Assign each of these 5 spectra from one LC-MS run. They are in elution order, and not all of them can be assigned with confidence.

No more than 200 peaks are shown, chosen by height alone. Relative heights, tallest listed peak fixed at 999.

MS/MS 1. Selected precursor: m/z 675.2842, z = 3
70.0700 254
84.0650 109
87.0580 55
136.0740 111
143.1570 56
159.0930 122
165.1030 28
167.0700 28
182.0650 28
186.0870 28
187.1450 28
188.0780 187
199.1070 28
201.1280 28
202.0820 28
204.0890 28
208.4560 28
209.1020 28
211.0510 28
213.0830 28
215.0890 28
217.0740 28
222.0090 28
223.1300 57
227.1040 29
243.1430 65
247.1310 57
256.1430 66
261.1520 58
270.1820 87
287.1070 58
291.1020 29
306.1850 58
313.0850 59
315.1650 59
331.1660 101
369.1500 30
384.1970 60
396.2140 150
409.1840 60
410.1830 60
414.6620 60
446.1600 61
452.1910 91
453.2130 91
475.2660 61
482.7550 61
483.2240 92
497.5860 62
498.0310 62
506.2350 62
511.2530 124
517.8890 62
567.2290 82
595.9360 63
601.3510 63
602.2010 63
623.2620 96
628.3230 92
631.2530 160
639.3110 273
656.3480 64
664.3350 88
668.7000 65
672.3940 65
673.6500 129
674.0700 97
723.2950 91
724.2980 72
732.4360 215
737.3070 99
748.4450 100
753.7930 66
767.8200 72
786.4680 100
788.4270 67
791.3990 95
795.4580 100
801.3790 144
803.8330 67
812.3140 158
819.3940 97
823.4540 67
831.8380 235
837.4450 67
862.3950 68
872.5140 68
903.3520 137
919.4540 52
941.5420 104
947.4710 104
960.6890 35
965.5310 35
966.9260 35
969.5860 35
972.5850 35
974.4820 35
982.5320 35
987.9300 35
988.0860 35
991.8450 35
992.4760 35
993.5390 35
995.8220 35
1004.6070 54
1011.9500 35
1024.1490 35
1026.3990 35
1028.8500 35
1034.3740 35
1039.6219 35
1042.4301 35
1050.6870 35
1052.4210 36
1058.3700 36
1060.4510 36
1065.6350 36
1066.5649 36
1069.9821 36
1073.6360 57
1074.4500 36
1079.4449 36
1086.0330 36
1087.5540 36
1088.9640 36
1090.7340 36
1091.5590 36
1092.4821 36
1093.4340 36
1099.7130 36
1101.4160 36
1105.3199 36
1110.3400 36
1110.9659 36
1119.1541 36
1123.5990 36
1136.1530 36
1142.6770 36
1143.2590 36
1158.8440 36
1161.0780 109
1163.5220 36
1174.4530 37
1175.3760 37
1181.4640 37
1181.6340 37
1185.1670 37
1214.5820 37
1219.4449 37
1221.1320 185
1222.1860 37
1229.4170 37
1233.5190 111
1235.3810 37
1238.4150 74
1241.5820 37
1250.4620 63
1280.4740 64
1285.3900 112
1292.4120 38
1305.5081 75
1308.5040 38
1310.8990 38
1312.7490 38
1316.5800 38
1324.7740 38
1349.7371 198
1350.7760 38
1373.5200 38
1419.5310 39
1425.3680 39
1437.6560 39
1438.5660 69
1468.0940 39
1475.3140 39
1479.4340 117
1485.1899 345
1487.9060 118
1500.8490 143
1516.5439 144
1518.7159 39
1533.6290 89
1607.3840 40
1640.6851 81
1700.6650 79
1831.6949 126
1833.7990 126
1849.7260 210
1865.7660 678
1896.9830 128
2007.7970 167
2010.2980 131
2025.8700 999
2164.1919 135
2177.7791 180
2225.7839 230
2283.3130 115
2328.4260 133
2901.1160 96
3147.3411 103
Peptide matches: unassigned

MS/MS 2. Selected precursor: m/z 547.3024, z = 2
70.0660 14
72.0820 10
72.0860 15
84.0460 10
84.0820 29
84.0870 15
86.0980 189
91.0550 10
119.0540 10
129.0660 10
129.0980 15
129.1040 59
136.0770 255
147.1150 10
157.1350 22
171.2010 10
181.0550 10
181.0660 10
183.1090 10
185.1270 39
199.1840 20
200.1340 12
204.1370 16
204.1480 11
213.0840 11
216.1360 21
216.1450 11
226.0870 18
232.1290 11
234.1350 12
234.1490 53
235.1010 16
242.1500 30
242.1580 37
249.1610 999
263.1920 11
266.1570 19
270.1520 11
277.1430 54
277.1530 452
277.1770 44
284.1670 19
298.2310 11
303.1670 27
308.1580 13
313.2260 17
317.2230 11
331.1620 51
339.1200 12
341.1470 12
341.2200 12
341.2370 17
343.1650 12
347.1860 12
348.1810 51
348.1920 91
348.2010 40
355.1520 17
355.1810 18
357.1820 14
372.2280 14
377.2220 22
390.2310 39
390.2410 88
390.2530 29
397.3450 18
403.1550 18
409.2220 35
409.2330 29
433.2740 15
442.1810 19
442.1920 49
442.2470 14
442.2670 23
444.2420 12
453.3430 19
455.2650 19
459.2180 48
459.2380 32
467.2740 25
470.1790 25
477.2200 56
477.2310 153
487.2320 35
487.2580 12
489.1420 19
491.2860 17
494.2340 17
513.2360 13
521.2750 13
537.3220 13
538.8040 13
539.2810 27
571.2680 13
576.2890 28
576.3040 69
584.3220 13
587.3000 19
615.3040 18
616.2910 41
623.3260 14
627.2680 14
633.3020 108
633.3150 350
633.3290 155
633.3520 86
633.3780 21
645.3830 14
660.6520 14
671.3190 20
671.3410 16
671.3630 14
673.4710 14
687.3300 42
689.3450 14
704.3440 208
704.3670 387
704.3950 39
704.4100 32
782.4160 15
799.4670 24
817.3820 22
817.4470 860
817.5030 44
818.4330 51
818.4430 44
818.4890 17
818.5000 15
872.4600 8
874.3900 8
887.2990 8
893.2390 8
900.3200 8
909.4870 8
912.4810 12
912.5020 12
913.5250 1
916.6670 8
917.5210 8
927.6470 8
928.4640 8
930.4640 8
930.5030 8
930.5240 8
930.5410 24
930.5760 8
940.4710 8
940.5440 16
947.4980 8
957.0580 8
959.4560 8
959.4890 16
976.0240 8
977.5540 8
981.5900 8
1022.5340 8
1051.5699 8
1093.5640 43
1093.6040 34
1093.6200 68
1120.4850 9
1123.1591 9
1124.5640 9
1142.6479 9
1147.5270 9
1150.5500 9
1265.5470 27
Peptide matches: no reliable match

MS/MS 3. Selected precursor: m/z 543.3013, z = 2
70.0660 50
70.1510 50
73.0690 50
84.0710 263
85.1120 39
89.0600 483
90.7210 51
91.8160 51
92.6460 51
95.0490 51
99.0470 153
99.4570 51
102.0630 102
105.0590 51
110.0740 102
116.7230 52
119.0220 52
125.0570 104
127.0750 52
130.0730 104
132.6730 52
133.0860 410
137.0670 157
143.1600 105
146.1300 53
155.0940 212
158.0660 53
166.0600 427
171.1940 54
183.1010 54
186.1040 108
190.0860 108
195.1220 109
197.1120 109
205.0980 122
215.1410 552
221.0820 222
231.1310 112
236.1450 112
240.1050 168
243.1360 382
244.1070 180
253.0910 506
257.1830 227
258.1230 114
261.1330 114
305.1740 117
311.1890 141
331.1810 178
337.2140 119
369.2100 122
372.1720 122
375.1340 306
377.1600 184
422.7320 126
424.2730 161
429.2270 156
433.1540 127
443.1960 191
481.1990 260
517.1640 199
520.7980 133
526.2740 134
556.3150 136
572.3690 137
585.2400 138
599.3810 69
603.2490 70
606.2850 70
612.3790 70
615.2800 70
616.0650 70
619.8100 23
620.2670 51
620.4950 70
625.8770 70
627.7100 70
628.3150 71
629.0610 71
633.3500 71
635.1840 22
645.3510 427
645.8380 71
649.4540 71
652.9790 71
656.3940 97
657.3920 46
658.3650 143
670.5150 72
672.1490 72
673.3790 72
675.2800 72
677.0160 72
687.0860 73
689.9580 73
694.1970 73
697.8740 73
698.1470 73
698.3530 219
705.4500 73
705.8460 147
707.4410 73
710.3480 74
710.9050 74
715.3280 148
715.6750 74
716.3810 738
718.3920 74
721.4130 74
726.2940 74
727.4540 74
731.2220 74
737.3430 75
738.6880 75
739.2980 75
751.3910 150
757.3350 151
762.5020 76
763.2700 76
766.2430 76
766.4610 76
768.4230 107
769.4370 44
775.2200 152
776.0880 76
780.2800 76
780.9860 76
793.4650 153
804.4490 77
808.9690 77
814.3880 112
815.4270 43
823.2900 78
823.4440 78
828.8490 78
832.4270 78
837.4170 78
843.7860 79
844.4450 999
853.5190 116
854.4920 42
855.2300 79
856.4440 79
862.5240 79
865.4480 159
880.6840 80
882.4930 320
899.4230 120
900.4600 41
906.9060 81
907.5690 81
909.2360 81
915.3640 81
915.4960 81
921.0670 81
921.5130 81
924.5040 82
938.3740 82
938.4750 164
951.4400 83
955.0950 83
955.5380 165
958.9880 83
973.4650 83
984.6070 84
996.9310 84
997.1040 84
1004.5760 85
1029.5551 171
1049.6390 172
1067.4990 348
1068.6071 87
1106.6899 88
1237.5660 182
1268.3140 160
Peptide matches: no reliable match

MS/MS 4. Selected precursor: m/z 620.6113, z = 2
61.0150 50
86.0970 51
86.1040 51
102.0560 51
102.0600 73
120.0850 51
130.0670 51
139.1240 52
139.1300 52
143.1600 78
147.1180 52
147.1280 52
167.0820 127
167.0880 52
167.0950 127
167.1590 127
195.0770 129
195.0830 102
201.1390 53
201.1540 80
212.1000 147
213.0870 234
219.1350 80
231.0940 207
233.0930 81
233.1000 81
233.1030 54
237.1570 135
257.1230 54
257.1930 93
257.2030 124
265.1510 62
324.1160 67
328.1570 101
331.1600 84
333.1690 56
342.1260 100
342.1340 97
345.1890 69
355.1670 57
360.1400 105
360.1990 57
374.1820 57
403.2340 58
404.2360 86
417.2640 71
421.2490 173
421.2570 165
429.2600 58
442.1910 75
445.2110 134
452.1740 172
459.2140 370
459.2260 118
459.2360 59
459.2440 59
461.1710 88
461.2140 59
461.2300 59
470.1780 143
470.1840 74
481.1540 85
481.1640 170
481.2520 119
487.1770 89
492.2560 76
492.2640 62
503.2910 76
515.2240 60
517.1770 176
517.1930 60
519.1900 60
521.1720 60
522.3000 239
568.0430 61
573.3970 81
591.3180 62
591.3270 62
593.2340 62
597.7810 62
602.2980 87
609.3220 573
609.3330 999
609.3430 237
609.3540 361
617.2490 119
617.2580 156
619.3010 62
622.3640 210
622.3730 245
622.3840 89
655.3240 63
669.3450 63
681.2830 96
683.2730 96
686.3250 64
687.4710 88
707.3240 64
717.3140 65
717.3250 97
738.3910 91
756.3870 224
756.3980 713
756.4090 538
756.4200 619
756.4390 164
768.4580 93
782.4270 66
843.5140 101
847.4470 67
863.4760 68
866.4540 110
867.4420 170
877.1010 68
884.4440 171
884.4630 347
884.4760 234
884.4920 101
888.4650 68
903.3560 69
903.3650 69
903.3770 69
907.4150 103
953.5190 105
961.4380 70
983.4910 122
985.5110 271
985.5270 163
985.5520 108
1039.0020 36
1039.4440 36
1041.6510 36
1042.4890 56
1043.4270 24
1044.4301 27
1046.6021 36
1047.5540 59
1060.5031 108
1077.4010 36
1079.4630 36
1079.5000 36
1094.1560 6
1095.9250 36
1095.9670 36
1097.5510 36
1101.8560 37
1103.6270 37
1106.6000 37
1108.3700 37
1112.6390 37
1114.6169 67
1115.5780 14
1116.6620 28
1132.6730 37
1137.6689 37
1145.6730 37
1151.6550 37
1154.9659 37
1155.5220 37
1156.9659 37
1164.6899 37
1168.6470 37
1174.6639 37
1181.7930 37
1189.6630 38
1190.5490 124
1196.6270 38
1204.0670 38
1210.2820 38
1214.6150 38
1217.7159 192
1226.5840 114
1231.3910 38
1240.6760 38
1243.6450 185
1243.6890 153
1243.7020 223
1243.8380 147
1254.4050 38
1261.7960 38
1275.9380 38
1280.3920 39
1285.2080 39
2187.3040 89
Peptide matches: no reliable match

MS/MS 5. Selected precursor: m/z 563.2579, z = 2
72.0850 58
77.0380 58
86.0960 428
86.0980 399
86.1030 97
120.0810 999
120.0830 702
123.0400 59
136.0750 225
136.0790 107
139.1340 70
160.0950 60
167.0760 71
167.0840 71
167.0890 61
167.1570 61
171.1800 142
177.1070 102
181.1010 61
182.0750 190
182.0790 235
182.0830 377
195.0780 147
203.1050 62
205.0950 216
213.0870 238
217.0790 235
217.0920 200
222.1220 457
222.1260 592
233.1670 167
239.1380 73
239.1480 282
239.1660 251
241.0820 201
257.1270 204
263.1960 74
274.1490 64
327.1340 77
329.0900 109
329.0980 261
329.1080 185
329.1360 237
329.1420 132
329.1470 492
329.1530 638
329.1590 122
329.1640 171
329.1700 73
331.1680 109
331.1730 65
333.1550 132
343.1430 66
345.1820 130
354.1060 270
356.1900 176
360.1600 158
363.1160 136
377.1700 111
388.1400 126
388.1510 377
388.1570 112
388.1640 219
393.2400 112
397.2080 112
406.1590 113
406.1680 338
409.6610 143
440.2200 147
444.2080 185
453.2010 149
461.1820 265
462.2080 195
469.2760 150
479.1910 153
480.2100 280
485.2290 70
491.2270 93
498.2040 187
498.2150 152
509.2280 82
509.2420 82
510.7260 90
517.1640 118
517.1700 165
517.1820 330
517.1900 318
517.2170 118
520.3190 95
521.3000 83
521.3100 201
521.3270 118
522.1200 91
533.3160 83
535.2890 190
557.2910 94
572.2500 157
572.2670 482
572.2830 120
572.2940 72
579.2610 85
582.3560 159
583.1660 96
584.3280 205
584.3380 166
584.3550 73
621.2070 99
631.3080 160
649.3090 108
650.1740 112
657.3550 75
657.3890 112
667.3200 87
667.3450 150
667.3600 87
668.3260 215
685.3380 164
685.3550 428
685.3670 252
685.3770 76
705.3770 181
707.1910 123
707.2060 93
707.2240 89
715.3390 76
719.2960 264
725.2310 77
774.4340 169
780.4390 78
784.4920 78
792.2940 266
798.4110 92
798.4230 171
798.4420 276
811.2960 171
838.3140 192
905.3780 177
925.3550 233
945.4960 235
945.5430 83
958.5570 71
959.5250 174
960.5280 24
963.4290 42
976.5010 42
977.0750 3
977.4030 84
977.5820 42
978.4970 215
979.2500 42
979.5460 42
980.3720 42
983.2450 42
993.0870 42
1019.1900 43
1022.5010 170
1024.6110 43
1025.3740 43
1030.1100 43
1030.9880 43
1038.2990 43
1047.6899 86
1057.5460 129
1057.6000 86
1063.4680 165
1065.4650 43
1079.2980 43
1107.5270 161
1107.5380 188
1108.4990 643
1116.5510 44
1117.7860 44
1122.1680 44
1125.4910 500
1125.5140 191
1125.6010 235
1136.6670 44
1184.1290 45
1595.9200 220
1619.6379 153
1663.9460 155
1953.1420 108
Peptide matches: unassigned

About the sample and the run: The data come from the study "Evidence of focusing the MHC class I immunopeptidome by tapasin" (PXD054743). This one is from Homo sapiens. The study asks whether the peptide-editing chaperone tapasin focuses the MHC class I peptide repertoire toward high-affinity ligands. MHC class I peptides were eluted from 721.220 cells engineered to express tapasin and one of three closely related allomorphs: HLA-B*44:02 (tapasin dependent), HLA-B*44:05 (tapasin independent) or HLA-B*44:05 W147A (tapasin dependent). The peptides of each line were fractionated into pools and analysed by mass spectrometry. Sample conditions: strain: LCL 721.220; material: B-lymphoblast cell line; genotype: HLA-B*44:02 with tapasin; extract: MHC class I immunoaffinity purified peptides, acid eluted; fraction: 7. No protease was added before measurement. Mass spectrometer: TripleTOF 5600.